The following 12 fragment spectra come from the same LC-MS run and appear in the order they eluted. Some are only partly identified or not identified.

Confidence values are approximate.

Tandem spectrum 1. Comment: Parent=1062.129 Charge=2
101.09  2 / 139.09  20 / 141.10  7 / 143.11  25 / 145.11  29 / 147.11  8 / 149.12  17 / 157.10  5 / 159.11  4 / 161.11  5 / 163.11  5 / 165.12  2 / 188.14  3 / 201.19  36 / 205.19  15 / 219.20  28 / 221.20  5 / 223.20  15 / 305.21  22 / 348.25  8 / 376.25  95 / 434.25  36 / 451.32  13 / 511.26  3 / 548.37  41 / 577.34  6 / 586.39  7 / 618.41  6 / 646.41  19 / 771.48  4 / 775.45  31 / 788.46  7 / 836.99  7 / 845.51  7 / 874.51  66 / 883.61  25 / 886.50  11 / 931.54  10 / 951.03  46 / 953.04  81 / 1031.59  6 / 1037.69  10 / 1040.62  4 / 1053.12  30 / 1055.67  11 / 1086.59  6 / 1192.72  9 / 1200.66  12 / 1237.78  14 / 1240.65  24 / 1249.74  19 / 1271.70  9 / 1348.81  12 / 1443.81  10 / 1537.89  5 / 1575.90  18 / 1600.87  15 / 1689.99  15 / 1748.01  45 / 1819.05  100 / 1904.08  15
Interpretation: (itraq8)-ELVEVGHGDK(itraq8)K(itraq8) (confidence 0.90)
Fragment ions: 305.21 = intact tag | 434.25 = b1 | 451.32 = y1 | 618.41 = a3 | 646.41 = b3 | 775.45 = b4 | 845.51 = y10^2 | 874.51 = b5 | 883.61 = y2 | 931.54 = b6 | 1053.12 = precursor-18^2 | 1055.67 = y4 | 1192.72 = y5 | 1240.65 = b9 | 1249.74 = y6 | 1348.81 = y7

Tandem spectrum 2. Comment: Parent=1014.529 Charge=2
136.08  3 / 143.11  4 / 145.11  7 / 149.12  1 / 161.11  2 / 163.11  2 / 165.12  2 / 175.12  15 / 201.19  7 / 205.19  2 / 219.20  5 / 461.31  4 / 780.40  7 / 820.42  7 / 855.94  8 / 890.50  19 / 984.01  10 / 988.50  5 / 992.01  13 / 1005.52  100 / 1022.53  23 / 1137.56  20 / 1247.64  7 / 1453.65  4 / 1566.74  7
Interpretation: (itraq8)-RLNSDDIETQYAAAR isolated at M+1 (confidence 0.99)
Fragment ions: 136.08 = Imm-Y | 175.12 = y1 | 461.31 = b1 | 780.40 = y7 | 820.42 = b11^2 | 855.94 = b12^2 | 890.50 = b5 | 988.50 = b6-17 | 1005.52 = b6 | 1022.53 = y9 | 1137.56 = y10 | 1247.64 = b8 | 1453.65 = y13 | 1566.74 = y14

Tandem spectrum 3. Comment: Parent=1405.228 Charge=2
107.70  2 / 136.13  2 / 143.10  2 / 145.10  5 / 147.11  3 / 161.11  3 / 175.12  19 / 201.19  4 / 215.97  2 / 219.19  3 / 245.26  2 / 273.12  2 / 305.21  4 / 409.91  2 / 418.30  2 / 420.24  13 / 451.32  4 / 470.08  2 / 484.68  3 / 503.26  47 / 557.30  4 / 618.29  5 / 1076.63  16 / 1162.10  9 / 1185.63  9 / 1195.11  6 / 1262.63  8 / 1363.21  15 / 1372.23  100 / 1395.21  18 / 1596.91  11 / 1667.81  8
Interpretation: (itraq8)-DHSK(itraq8)PVQEVIAEM(ox)TDGGVDR isolated at M+2 (confidence 0.80); alternatively (itraq8)-DHSK(itraq8)PVQ(deam)EVIAEM(ox)TDGGVDR isolated at M+1 (confidence 0.10); alternatively another sequence or form (confidence 0.10)
A deamidated peptide is hard to tell from a heavier isotope of the unmodified one.
Fragment ions (top candidate): 175.12 = y1 | 273.12 = y2-17 | 305.21 = intact tag | 420.24 = b1 | 503.26 = y5 | 557.30 = b2 | 618.29 = y6 | 1076.63 = b4 | 1372.23 = precursor-64^2 | 1395.21 = precursor-18^2

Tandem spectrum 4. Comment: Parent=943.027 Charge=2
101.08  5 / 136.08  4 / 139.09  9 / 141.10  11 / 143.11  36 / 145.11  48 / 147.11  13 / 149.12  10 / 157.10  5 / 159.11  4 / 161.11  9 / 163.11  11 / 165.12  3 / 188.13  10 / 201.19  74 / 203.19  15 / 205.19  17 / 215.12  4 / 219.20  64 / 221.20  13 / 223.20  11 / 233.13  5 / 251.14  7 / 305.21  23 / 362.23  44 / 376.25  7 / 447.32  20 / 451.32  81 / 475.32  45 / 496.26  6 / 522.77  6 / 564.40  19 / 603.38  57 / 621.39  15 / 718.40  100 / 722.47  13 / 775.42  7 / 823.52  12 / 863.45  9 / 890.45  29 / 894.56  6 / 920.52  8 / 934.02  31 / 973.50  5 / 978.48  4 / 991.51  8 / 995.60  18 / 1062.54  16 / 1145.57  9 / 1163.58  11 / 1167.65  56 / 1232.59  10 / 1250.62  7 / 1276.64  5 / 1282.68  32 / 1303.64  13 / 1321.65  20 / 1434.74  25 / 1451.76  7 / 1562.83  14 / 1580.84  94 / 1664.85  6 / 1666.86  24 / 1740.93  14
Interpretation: (itraq8)-GLQN(deam)GDTATSAIK(itraq8) (confidence 0.99)
Fragment ions: 305.21 = intact tag | 362.23 = b1 | 447.32 = a2 | 451.32 = y1 | 475.32 = b2 | 564.40 = y2 | 603.38 = b3 | 718.40 = b4 | 722.47 = y4 | 775.42 = b5 | 823.52 = y5 | 890.45 = b6 | 894.56 = y6 | 934.02 = precursor-18^2 | 973.50 = b7-18 | 991.51 = b7 | 995.60 = y7 | 1062.54 = b8 | 1145.57 = b9-18 | 1163.58 = b9 | 1167.65 = y9 | 1250.62 = b10 | 1282.68 = y10 | 1303.64 = b11-18 | 1321.65 = b11 | 1434.74 = b12

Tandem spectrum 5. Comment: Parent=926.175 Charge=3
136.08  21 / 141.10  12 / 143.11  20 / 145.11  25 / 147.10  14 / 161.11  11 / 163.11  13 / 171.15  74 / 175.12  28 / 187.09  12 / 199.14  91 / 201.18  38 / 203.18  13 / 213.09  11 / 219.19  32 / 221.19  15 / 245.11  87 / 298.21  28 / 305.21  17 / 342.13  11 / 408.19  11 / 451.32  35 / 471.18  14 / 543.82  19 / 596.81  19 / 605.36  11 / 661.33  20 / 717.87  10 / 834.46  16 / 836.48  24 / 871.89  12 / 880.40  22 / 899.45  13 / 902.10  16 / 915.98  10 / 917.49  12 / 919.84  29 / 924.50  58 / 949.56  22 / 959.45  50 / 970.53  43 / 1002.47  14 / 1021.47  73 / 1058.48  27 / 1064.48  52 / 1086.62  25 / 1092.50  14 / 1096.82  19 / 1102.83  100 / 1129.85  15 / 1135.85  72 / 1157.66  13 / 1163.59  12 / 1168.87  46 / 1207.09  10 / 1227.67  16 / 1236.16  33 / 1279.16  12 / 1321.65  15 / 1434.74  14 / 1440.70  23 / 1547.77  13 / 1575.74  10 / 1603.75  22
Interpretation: (itraq8)-TAQTQTQEELLAAHLQQ(deam)QK(itraq8) isolated at M+1 (confidence 0.20); alternatively (itraq8)-TAQTQTQEELLAAHLQ(deam)QQK(itraq8) isolated at M+1 (confidence 0.15); alternatively another sequence or form (confidence 0.65)
Fragment ions (top candidate): 305.21 = intact tag | 451.32 = y1 | 543.82 = y6^2 | 605.36 = b3 | 834.46 = b5 | 836.48 = y4 | 917.49 = b6-18 | 919.84 = precursor-18^3 | 949.56 = y5 | 970.53 = b15^2 | 1086.62 = y6 | 1157.66 = y7 | 1321.65 = b9 | 1434.74 = b10

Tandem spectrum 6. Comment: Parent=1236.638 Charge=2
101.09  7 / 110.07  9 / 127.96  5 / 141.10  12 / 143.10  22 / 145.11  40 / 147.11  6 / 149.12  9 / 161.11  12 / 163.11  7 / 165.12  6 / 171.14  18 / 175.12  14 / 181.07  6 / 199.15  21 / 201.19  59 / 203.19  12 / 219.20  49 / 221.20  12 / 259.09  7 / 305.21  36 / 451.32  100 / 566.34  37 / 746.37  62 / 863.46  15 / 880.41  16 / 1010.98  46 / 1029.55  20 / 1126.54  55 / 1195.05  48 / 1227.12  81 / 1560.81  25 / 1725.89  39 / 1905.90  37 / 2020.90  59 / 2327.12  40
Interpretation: (itraq8)-YYDLGLPYRDETDDK(itraq8) isolated at M+1 (confidence 0.65); alternatively another sequence or form (confidence 0.35)
Fragment ions: 305.21 = intact tag | 451.32 = y1 | 566.34 = y2 | 746.37 = b3 | 863.46 = y12^2 | 1010.98 = b14^2 | 1029.55 = b6 | 1227.12 = precursor-18^2 | 1560.81 = b10 | 1725.89 = y12 | 1905.90 = b13 | 2020.90 = b14

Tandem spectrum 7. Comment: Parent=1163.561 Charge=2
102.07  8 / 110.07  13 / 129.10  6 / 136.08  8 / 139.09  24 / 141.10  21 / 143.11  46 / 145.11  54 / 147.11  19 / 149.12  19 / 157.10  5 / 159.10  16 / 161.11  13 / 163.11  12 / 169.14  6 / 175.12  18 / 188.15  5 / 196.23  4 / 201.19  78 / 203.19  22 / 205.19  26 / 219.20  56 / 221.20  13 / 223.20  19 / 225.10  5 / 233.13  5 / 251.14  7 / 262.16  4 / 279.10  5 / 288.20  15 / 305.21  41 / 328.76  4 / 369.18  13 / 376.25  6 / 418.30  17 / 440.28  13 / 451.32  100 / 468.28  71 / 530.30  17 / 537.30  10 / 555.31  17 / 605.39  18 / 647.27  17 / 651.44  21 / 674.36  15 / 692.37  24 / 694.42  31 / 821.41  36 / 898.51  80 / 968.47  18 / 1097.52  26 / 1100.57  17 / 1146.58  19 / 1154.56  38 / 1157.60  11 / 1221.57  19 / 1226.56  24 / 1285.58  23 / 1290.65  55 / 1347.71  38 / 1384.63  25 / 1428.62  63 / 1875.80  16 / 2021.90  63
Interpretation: (itraq8)-YSHEFEESN(deam)GFGWK(itraq8) (confidence 0.99)
Fragment ions: 136.08 = Imm-Y | 305.21 = intact tag | 440.28 = a1 | 451.32 = y1 | 468.28 = b1 | 537.30 = b2-18 | 555.31 = b2 | 674.36 = b3-18 | 692.37 = b3 | 694.42 = y3 | 821.41 = b4 | 898.51 = y5 | 968.47 = b5 | 1097.52 = b6 | 1100.57 = y7 | 1154.56 = precursor-18^2 | 1226.56 = b7 | 1428.62 = b9 | 1875.80 = b13

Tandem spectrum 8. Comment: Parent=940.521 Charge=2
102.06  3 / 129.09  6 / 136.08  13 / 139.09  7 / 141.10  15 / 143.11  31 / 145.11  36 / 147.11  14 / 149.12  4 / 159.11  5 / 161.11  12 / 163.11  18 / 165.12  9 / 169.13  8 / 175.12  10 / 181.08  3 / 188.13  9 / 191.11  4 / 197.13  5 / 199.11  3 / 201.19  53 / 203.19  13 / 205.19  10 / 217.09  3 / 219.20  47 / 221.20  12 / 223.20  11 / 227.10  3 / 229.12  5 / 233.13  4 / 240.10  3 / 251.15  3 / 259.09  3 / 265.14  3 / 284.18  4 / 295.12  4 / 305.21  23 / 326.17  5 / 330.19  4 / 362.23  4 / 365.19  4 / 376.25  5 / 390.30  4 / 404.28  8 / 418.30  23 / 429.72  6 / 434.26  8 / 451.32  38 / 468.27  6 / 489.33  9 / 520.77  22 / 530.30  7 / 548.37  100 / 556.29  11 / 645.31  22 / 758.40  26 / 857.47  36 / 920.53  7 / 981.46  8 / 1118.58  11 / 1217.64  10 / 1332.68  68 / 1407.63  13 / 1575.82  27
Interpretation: (itraq8)-N(-nh3)GGELVFGGVDPK(itraq8) (confidence 0.65); alternatively another sequence or form (confidence 0.35)
Fragment ions: 102.06 = Imm-E | 305.21 = intact tag | 451.32 = y1 | 548.37 = y2 | 645.31 = b4 | 758.40 = b5 | 857.47 = b6 | 1118.58 = b9 | 1217.64 = b10 | 1332.68 = b11

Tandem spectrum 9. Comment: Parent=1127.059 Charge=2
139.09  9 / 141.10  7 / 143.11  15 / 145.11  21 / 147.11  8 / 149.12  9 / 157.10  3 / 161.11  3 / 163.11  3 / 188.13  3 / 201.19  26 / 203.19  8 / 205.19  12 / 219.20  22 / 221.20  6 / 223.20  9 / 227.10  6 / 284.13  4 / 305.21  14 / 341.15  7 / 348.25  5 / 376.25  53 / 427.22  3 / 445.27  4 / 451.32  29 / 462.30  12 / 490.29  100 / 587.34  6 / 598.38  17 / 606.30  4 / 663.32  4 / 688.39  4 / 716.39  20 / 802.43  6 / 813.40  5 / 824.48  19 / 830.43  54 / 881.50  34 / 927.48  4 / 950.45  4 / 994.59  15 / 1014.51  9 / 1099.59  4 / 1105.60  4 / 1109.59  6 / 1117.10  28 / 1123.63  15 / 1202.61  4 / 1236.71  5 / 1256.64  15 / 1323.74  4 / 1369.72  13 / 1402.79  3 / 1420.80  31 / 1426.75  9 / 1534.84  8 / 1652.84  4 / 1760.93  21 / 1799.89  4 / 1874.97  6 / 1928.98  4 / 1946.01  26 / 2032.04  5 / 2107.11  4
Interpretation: (itraq8)-NSEWEVGYNAMTDK(itraq8) isolated at M+1 (confidence 0.40); alternatively another sequence or form (confidence 0.60)
Fragment ions: 305.21 = intact tag | 451.32 = y1 | 950.45 = b5

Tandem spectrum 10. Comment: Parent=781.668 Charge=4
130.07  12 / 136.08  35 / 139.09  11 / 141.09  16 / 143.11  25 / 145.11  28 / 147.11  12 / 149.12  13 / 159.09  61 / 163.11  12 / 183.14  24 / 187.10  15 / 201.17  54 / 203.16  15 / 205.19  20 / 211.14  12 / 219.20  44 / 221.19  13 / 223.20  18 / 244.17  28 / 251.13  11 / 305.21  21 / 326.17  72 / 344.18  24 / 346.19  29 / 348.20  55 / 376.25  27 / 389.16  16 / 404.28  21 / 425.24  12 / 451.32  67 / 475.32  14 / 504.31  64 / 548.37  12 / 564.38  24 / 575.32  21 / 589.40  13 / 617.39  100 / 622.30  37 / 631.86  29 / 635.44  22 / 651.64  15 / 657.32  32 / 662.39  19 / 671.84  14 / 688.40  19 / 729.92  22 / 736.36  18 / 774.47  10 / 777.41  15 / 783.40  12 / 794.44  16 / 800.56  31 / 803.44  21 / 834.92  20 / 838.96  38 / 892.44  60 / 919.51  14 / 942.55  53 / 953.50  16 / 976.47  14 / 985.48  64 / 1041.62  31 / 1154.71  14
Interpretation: (itraq8)-AQIPLDVIWN(deam)DDDHMDGK(itraq8)K(itraq8) (confidence 0.90)
Fragment ions: 159.09 = Imm-W | 305.21 = intact tag | 326.17 = internal PLD | 376.25 = b1 | 451.32 = y1 | 504.31 = b2 | 589.40 = a3 | 617.39 = b3 | 657.32 = y11^3 | 662.39 = y6^2 | 777.41 = y8^2 | 834.92 = y9^2 | 892.44 = y10^2 | 942.55 = b6 | 976.47 = y11-18^2 | 985.48 = y11^2 | 1041.62 = b7 | 1154.71 = b8

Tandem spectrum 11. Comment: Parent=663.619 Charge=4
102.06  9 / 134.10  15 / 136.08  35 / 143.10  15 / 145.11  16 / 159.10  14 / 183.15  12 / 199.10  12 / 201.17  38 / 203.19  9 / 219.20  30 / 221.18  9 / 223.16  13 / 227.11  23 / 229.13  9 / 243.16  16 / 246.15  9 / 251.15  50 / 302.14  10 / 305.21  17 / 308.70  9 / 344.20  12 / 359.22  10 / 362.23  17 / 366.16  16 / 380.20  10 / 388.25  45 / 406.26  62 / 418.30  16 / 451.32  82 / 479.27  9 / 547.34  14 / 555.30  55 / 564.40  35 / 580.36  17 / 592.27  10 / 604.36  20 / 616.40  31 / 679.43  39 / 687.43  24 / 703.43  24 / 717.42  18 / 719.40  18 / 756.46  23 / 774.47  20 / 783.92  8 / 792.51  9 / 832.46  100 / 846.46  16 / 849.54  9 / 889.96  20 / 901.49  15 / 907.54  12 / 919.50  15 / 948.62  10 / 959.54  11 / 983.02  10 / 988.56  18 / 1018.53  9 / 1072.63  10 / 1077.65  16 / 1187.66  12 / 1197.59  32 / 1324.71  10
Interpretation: (itraq8)-TPLASVDPEIHDLIEHEK(itraq8) (confidence 0.99)
Fragment ions: 223.16 = internal IH-28 | 251.15 = internal IH | 305.21 = intact tag | 359.22 = y3^2 | 406.26 = b1 | 451.32 = y1 | 555.30 = y11^3 | 580.36 = y2 | 592.27 = internal PEIHD | 616.40 = b3 | 687.43 = b4 | 717.42 = y3 | 719.40 = y9^2 | 756.46 = b5-18 | 774.47 = b5 | 783.92 = y10^2 | 832.46 = y11^2 | 846.46 = y4 | 889.96 = y12^2 | 959.54 = y5 | 983.02 = y14^2 | 988.56 = b7 | 1018.53 = y15^2 | 1072.63 = y6 | 1187.66 = y7 | 1324.71 = y8

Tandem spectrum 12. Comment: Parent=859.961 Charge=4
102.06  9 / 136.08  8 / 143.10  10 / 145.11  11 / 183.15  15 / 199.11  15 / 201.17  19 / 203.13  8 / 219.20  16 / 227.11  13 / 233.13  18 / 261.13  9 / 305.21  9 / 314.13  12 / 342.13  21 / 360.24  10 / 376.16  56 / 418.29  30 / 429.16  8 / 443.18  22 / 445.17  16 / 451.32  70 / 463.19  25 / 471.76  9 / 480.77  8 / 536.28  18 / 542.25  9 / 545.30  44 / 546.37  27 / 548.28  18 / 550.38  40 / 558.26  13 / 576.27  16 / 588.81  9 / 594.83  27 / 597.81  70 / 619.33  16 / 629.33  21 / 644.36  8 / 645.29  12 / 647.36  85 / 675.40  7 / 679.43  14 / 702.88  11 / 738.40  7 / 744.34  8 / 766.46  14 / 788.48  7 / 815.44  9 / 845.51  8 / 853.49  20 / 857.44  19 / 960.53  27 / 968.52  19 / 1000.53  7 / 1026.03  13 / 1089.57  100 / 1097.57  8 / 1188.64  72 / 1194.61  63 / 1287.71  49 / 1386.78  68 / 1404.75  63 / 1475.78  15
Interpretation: not identified

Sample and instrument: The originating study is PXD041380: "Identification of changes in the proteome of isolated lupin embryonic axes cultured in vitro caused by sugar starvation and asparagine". The study covers Lupinus albus and Lupinus mutabilis. The study asks how sugar starvation and asparagine feeding change the proteome of lupin embryonic axes, with a focus on lipid breakdown, peroxisomes and autophagy. Embryonic axes of white lupin and Andean lupin were isolated from imbibed seeds and cultured for 96 h in the dark on Heller medium with or without 60 mM sucrose, each with or without 35 mM asparagine. Proteins were compared by multiplexed iTRAQ labelling in three independent experiments. Axes ground in liquid nitrogen, Tris buffer extraction, TCA/acetone precipitation, FASP digestion, iTRAQ 8plex labelling, pooled, high-pH reversed-phase fractionation (25 fractions), LC-MS/MS on Q Exactive. Conditions of this sample: material: embryonic axes; time: 96 h in vitro culture; medium: Heller medium. Peptides were produced with trypsin as the protease. Mass spectrometer: Q Exactive.